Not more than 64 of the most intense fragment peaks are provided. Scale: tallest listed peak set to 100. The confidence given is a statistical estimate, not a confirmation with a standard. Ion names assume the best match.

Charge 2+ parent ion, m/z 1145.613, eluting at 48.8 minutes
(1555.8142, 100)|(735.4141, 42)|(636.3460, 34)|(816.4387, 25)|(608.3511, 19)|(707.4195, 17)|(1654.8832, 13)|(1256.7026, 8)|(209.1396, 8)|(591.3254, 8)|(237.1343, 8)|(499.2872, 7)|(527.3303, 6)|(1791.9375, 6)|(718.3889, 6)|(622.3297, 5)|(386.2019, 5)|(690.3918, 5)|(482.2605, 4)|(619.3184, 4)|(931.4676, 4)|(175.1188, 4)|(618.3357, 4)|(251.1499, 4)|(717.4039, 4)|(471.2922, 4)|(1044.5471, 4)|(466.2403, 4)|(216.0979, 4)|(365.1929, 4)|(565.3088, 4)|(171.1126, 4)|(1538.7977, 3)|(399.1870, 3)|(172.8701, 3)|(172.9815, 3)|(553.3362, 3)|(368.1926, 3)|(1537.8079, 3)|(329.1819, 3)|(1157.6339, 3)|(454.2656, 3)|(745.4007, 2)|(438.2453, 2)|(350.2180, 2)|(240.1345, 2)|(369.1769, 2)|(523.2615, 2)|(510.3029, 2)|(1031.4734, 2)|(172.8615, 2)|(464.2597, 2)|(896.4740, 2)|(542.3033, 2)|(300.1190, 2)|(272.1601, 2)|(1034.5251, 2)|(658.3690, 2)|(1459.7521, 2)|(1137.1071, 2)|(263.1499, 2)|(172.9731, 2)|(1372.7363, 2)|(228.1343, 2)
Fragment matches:
m/z 175.1188: y1+
m/z 527.3303: y5+
m/z 658.3690: y6+
m/z 745.4007: y7+
m/z 816.4387: y8+
m/z 931.4676: y9+
m/z 1044.5471: y10+
m/z 1157.6339: y11+
m/z 1256.7026: y12+
m/z 1555.8142: y15+
m/z 1654.8832: y16+
m/z 1791.9375: y17+
m/z 896.4740: y17++
m/z 171.1126: b2+
m/z 272.1601: b3+
m/z 386.2019: b4+
m/z 499.2872: b5+
m/z 636.3460: b6+
m/z 735.4141: b7+
m/z 1034.5251: b10+
m/z 510.3029: y5-NH3+
m/z 1537.8079: y15-H2O+
m/z 1538.7977: y15-NH3+
m/z 368.1926: b4-H2O+
m/z 369.1769: b4-NH3+
m/z 482.2605: b5-NH3+
m/z 618.3357: b6-H2O+
m/z 619.3184: b6-NH3+
m/z 717.4039: b7-H2O+
m/z 718.3889: b7-NH3+
m/z 471.2922: a5+
m/z 608.3511: a6+
m/z 707.4195: a7+
m/z 1137.1071: precursor-NH3++
m/z 209.1396: int. HV-CO
m/z 216.0979: int. TN
m/z 228.1343: int. NL
m/z 237.1343: int. HV
m/z 240.1345: int. PAA
m/z 251.1499: int. LH
m/z 300.1190: int. PSD
m/z 329.1819: int. ITN
m/z 350.2180: int. LHV
m/z 365.1929: int. NLH
m/z 399.1870: int. VPSD
m/z 464.2597: int. NLHV
m/z 466.2403: int. TNLH
Suggested sequence: GITNLHVPSDVIIDASMPAALR
Assignment confidence: 0.99
Mods: none | Calculated monoisotopic mass: 2289.2151 Da | Explained intensity: 89% | Organism: Aliivibrio salmonicida | Neutral mass: 2289.211 Da

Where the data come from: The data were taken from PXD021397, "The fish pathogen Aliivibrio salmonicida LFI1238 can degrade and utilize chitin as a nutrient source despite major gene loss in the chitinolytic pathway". This one is from Aliivibrio salmonicida LFI1238. Recorded for this sample: strain: LFI1238; medium: minimal medium with 1% beta-chitin as sole carbon source; time: mid-exponential phase. The proteins were cleaved with trypsin. Instrument and fragmentation method: Q Exactive, HCD.